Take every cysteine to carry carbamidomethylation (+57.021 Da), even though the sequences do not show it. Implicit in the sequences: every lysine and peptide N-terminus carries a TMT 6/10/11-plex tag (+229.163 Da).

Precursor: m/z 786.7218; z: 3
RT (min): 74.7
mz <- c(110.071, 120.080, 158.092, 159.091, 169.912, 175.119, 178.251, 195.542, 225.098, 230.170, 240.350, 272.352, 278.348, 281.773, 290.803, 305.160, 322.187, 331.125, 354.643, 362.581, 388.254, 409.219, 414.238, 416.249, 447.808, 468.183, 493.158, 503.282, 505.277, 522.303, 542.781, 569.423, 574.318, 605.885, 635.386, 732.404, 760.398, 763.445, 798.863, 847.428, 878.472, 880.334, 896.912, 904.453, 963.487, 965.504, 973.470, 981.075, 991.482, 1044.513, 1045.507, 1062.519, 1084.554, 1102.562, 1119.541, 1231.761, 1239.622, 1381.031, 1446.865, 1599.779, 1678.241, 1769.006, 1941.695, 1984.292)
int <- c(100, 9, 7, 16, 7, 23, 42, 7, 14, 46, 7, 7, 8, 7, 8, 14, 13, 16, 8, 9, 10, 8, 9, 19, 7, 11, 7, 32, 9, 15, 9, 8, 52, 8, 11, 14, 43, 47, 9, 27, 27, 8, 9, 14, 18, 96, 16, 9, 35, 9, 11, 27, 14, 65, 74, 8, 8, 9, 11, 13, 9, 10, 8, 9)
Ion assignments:
175.119	y1+ +R
322.187	y2+ +F
409.219	y3+ +S
522.303	y4+ +L
635.386	y5+ +L
763.445	y6+ +Q
878.472	y7+ +D
965.504	y8+ +S
1102.562	y9+ +H
1239.622	y10+ +H
416.249	b1+ +W
503.282	b2+ +S
574.318	b3+ +A
760.398	b4+ +W
847.428	b5+ +S
904.453	b6+ +G
991.482	b7+ +S
1062.519	b8+ +A
1119.541	b9+ +G
158.092	y1-NH3+
305.160	y2-NH3+
505.277	y4-NH3+
1084.554	y9-H2O+
542.781	y9-H2O++
973.470	b7-H2O+
1044.513	b8-H2O+
388.254	a1+
732.404	a4+
963.487	a7+
225.098	HS internal
331.125	SDQ internal
468.183	HSDQ internal
110.071	Imm-H
120.080	Imm-F
159.091	Imm-W
230.170	tag ion
1045.507	b8-H2O+ isotope
Possible identities:
* WSAWSGSAGHHSDQLLSFR, 99%
Mods: only the fixed ones
Precursor error: -2.9 ppm
Source protein: Beta-crystallin A2 (CRYBA2, P26444)
Location: 78-96
Measured neutral mass: 2357.144 Da
Stretches of unproven order: none

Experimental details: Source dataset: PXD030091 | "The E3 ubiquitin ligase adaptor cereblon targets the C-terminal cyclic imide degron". The study covers Homo sapiens and Bos taurus. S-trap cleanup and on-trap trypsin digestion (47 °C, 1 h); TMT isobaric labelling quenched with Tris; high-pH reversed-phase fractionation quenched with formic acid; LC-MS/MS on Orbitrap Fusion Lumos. Sample details: material: eye lens; extract: tryptic peptides, high-pH reversed-phase fraction; fraction: 4. Protease used: trypsin. Fragmentation by HCD; spectra measured on Orbitrap Fusion Lumos.